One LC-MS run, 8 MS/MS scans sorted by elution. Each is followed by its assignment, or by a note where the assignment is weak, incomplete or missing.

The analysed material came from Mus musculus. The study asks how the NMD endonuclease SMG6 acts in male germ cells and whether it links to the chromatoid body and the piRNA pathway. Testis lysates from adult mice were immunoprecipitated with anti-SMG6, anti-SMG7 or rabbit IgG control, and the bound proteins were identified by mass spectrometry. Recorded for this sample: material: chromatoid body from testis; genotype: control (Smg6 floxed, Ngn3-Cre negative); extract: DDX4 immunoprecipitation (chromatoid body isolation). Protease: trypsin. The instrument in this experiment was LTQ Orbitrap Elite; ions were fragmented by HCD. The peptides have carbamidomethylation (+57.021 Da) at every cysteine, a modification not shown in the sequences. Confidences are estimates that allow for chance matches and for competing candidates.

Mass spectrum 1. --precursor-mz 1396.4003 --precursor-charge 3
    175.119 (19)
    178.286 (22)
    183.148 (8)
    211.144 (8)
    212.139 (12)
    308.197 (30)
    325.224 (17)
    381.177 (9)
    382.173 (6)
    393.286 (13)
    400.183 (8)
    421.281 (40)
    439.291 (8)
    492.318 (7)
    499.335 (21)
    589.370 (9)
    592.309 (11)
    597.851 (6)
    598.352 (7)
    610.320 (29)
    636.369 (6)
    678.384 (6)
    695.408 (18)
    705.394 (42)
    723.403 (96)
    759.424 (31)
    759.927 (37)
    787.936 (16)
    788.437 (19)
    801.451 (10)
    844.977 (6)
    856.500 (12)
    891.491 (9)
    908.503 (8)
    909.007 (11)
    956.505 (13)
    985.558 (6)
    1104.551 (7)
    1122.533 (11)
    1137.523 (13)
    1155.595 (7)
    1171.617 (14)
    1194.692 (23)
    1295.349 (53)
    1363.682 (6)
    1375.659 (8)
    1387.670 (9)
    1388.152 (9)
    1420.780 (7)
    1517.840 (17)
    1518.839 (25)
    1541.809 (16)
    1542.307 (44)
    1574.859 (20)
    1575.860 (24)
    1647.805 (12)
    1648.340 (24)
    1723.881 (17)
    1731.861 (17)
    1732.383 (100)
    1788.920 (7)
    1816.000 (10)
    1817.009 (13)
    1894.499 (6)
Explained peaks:
| m/z | ion |
|---|---|
| 788.44 | y14^2 |
| 844.98 | y15^2 |
| 909.01 | y16^2 |
| 1541.81 | b14 |
| 1575.86 | y14 |
| 1723.88 | y31^2 |
| 1817.01 | y16 |
Peptide: VLTPTQVM[Oxidation]N[Deamidated]RPSSISWDGLDPGKLYTLVLTDPDAPSRK via the M+2 peak 0.25; or VLTPTQVM[Oxidation]NRPSSISWDGLDPGKLYTLVLTDPDAPSRK via the M+3 peak 0.25; or other 0.50
Deamidation and a 13C precursor both add about 1 Da.

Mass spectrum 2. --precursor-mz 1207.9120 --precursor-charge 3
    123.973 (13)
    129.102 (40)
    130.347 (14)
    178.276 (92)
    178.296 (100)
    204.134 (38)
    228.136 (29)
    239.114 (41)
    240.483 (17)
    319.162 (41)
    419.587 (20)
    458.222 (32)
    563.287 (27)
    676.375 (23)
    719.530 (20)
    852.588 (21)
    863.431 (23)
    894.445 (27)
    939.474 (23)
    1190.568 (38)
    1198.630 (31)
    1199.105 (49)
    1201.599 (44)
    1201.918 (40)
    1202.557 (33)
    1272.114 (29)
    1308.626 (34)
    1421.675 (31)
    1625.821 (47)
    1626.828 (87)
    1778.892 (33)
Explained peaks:
| m/z | ion |
|---|---|
| 129.10 | y1-H2O |
| 204.13 | y2 |
| 239.11 | b2 |
| 319.16 | y3 |
| 563.29 | b6 |
| 676.38 | b7 |
| 894.45 | b9 |
| 1190.57 | b13-NH3 |
| 1201.92 | prec-H2O^3 |
| 1272.11 | y23^2 |
| 1308.63 | y11 |
Peptide: HTGPGILSMANAGPNTN[Deamidated]GSQFFICTAKTEWLDGK 0.30; or HTGPGILSMANAGPNTNGSQFFICTAKTEWLDGK via the M+1 peak 0.15; or HTGPGILSMANAGPN[Deamidated]TNGSQFFICTAKTEWLDGK 0.05; or HTGPGILSMAN[Deamidated]AGPNTNGSQFFICTAKTEWLDGK 0.05; or other 0.45
Deamidation and a 13C precursor both add about 1 Da.

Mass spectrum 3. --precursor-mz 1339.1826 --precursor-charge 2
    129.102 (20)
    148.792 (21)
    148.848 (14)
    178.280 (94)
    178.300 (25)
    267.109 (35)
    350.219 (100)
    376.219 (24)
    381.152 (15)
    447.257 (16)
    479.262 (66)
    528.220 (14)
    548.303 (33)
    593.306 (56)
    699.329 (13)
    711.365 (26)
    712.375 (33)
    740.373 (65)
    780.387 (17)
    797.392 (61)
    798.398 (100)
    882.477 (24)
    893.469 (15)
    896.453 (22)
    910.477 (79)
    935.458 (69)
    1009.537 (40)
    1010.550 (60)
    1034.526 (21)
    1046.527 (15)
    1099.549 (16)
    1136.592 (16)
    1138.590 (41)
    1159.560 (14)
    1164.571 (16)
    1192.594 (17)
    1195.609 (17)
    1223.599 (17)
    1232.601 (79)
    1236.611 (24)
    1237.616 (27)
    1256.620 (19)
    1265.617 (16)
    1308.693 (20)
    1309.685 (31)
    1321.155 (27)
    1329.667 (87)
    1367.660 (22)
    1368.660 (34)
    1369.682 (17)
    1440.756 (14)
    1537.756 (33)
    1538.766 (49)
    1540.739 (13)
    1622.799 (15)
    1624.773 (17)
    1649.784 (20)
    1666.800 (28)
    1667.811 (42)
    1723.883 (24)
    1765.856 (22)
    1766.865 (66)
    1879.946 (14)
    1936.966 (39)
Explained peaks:
| m/z | ion |
|---|---|
| 129.10 | y1-H2O |
| 267.11 | int(HE) |
| 350.22 | b3 |
| 376.22 | y3 |
| 381.15 | int(HEN) |
| 447.26 | y4 |
| 479.26 | b4 |
| 528.22 | int(HENF) |
| 548.30 | y5 |
| 593.31 | b5 |
| 711.37 | y6 |
| 712.38 | a6 |
| 740.37 | b6 |
| 780.39 | y7-H2O |
| 797.39 | b7 |
| 798.40 | y7 |
| 882.48 | a8 |
| 910.48 | b8 |
| 935.46 | y8 |
| 1009.54 | b9 |
| 1034.53 | y9 |
| 1138.59 | b10 |
| 1195.61 | b11 |
| 1223.60 | y22-NH3^2 |
| 1236.61 | y11 |
| 1237.62 | y11 iso1 |
| 1256.62 | b23-NH3^2 |
| 1308.69 | b12 |
| 1309.69 | b12 iso1 |
| 1329.67 | prec-NH3^2 |
| 1367.66 | y12 |
| 1368.66 | y12 iso1 |
| 1537.76 | y14 |
| 1538.77 | y14 iso1 |
| 1649.78 | y15-NH3 |
| 1666.80 | y15 |
| 1667.81 | y15 iso1 |
| 1723.88 | b16-NH3 |
Peptide: VIHENFGIVEGLMTTVHSYTATQK via the M+2 peak 0.99
Modified residues: none
Protein's organism: Mus musculus

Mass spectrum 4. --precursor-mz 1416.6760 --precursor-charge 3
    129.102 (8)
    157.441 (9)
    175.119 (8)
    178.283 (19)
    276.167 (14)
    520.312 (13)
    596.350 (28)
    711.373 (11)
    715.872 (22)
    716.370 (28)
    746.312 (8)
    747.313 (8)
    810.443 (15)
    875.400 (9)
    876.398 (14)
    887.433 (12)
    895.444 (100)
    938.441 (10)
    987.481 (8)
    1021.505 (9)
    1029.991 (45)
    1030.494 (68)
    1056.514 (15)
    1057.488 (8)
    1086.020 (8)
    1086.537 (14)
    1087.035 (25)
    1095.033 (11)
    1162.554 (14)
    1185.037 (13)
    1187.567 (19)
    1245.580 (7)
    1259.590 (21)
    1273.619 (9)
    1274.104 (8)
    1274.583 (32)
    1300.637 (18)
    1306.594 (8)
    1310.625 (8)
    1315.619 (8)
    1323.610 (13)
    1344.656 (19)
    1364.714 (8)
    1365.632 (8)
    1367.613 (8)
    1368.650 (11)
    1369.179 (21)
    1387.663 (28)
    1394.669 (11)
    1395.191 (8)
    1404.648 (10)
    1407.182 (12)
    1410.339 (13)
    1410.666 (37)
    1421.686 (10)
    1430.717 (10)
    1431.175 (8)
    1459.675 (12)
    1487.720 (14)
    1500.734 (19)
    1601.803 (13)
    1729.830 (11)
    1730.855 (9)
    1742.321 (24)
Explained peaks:
| m/z | ion |
|---|---|
| 129.10 | y1-H2O |
| 596.35 | y5 |
| 711.37 | y6 |
| 810.44 | y7 |
| 987.48 | b19^2 |
| 1021.51 | y19-H2O^2 |
| 1030.49 | y19^2 |
| 1056.51 | y9 |
| 1086.02 | b21-NH3^2 |
| 1087.04 | y20^2 |
| 1187.57 | y10 |
| 1245.58 | b12 |
| 1259.59 | b24^2 |
| 1274.58 | y11 |
| 1323.61 | b26^2 |
| 1344.66 | b13 |
| 1365.63 | b27-NH3^2 |
| 1387.66 | y12 |
| 1394.67 | y26^2 |
| 1410.34 | prec-H2O^3 |
| 1410.67 | prec-NH3^3 |
| 1421.69 | b28-H2O^2 |
| 1430.72 | b28^2 |
| 1459.68 | b14 |
| 1500.73 | y13 |
| 1601.80 | y14 |
| 1729.83 | y16 |
Peptide: TSLGPNGLDKMMVDKDGDVTITNDGATILSMMDVDHQIAK via the M+1 peak 0.25; or TSLGPNGLDKMMVDKDGDVTITN[Deamidated]DGATILSMMDVDHQIAK 0.25; or other 0.50
Deamidation and a 13C precursor both add about 1 Da.

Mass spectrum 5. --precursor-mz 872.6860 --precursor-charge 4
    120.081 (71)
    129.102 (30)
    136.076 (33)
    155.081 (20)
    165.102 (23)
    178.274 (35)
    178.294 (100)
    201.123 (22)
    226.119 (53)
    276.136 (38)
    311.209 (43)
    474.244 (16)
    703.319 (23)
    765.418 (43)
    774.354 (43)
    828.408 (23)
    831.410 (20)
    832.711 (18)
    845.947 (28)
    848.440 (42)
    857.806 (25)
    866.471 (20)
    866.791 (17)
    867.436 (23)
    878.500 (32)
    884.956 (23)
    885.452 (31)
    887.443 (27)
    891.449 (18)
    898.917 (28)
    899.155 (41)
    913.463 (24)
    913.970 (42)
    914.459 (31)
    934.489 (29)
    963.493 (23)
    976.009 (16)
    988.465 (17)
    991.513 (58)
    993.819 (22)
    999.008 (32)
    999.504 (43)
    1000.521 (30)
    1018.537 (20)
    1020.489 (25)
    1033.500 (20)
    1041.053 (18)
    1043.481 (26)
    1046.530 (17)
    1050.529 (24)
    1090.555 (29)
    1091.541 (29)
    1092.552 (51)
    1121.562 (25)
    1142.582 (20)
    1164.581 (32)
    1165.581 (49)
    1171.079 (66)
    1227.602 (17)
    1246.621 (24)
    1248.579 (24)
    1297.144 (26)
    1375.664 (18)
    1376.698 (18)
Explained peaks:
| m/z | ion |
|---|---|
| 120.08 | Imm-F |
| 136.08 | Imm-Y |
| 155.08 | b2 |
| 226.12 | b3 |
| 474.24 | y4 |
| 703.32 | y6 |
| 774.35 | y7 |
| 831.41 | y15-NH3^2 |
| 867.44 | b25^3 |
| 887.44 | y8 |
| 913.46 | y16^2 |
| 913.97 | y16^2 iso1 |
| 991.51 | y18^2 |
| 1000.52 | y9 |
| 1041.05 | y19^2 |
| 1121.56 | b22-NH3^2 |
| 1164.58 | y21^2 |
| 1171.08 | b23-NH3^2 |
| 1246.62 | b13 |
| 1375.66 | y25^2 |
Peptide: GPAIGIDLGTTYSCVGVFQHGKVEIIANDQGNR via the M+1 peak 0.45; or GPAIGIDLGTTYSCVGVFQ[Deamidated]HGKVEIIANDQGNR 0.10; or other 0.45
Deamidation and a 13C precursor both add about 1 Da.

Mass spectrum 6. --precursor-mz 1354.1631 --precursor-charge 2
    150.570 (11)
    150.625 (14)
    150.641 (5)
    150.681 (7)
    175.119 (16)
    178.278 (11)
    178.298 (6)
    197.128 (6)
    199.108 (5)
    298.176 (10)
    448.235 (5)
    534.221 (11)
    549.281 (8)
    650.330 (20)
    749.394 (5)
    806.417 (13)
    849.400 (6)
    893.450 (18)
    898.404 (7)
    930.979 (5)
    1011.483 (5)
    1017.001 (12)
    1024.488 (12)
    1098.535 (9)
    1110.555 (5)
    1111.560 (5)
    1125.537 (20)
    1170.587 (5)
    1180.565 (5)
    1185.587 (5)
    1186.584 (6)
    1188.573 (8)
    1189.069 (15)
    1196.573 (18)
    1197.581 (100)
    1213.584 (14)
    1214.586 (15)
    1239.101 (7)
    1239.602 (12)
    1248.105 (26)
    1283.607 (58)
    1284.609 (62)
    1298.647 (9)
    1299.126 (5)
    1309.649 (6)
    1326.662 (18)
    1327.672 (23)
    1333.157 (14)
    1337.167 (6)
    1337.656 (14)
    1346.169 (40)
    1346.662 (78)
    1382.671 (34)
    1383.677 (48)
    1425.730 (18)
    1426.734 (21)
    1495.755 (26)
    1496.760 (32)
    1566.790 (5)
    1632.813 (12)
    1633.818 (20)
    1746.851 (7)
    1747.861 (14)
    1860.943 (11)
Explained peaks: no ion series assigned
Peptide: no reliable match

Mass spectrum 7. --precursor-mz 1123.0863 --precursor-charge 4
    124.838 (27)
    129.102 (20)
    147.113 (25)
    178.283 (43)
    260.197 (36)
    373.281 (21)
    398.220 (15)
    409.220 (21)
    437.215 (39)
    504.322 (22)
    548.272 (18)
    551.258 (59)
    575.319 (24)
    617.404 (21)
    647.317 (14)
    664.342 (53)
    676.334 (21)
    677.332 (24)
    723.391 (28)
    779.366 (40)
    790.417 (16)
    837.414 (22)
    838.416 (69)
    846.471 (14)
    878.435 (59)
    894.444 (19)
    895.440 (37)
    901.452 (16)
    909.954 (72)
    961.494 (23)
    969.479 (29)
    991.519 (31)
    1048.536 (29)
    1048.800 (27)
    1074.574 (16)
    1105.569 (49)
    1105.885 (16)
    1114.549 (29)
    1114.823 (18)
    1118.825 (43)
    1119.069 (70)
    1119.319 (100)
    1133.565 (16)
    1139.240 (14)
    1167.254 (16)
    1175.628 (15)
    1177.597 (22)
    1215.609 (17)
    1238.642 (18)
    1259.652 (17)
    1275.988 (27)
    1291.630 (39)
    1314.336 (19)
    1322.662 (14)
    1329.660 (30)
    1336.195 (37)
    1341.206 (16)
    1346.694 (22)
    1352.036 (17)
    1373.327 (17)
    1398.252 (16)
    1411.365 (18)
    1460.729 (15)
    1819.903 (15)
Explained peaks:
| m/z | ion |
|---|---|
| 129.10 | y1-H2O |
| 147.11 | y1 |
| 260.20 | y2 |
| 373.28 | y3 |
| 409.22 | a4 |
| 437.22 | b4 |
| 504.32 | y4 |
| 551.26 | b5 |
| 617.40 | y5 |
| 647.32 | b6-NH3 |
| 664.34 | b6 |
| 779.37 | b7 |
| 846.47 | y7 |
| 878.44 | b8 |
| 901.45 | y16-NH3^2 |
| 909.95 | y16^2 |
| 961.49 | y8 |
| 969.48 | y17-H2O^2 |
| 991.52 | b9 |
| 1048.54 | b28^3 |
| 1074.57 | y9 |
| 1105.57 | b30^3 |
| 1118.83 | prec-NH3^4 |
| 1119.07 | prec-NH3^4 iso1 |
| 1119.32 | prec-NH3^4 iso2 |
| 1133.57 | y20-NH3^2 |
| 1139.24 | b31^3 |
| 1175.63 | y10 |
| 1177.60 | b11 |
| 1275.99 | y34^3 |
| 1291.63 | b12 |
| 1329.66 | y12-NH3 |
| 1336.20 | b24^2 |
| 1341.21 | y24^2 |
| 1346.69 | y12 |
| 1460.73 | y13 |
Peptide: LGEHNIDVLEGNEQFIKAAKIITHPNFNGNTLDNDIMLIK 0.75; or other 0.25

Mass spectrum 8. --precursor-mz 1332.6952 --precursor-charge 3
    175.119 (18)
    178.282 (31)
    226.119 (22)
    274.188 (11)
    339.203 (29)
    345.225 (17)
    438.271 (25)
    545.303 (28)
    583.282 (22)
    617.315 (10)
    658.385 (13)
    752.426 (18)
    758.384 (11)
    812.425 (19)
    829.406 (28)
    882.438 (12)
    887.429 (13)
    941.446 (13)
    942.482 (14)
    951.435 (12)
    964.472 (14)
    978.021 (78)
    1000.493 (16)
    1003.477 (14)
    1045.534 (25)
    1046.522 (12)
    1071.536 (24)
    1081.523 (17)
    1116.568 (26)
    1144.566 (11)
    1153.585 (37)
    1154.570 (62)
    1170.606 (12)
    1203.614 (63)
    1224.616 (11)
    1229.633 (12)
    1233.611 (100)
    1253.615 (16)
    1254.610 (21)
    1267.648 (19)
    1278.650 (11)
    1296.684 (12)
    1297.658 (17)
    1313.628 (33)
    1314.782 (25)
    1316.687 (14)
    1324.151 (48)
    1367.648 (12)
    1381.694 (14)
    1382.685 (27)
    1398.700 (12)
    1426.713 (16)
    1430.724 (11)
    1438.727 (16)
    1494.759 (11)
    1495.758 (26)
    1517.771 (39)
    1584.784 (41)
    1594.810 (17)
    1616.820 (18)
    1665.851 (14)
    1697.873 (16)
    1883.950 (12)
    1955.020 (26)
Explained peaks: no ion series assigned
Peptide: unidentified